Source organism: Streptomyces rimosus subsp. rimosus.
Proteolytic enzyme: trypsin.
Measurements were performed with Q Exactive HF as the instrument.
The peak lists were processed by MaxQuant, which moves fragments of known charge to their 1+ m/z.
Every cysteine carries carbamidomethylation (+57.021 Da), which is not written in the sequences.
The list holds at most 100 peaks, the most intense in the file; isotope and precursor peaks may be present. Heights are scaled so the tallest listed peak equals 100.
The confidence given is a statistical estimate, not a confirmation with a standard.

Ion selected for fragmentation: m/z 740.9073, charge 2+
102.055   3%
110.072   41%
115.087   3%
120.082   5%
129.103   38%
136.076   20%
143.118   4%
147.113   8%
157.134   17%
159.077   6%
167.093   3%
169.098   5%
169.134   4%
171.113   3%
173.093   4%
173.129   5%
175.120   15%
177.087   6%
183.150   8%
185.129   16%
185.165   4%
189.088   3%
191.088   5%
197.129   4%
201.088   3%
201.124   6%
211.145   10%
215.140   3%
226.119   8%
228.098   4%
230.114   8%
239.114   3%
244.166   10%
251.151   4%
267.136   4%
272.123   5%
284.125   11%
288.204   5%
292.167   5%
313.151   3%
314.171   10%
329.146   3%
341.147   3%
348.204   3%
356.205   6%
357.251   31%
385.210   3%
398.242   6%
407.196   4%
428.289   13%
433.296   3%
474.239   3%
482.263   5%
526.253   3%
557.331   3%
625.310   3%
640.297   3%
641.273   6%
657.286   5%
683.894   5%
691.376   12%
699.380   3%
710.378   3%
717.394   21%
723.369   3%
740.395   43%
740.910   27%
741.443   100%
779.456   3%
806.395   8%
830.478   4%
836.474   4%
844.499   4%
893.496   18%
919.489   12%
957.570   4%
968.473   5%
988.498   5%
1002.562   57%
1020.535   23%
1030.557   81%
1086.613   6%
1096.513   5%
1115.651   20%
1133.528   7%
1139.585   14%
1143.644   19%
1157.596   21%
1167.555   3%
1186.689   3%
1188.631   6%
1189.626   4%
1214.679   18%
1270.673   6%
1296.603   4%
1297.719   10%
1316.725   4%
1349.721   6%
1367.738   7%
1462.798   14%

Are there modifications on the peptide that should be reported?
None to report.

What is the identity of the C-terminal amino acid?
Arginine [R].

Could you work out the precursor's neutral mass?
Using (m/z − 1.00728) × 2, the mass is 1479.800 Da.

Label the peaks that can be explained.
110.072 = Imm-H; 740.910 = precursor++; 1020.535 = y10; 1157.596 = y11; 175.120 = y1; 1139.585 = y11-H2O; 919.489 = y9; 691.376 = y7; 211.145 = b2; 183.150 = a2; 1367.738 = y13; 1270.673 = y12; 1349.721 = y13-H2O; 348.204 = int. PLH

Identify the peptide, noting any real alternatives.
LPLHTLDTGSLGTR (99%)

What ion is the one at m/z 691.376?
The ion y7 gives the peak at m/z 691.376; it corresponds to the last 7 residues (TGSLGTR), charge 1+.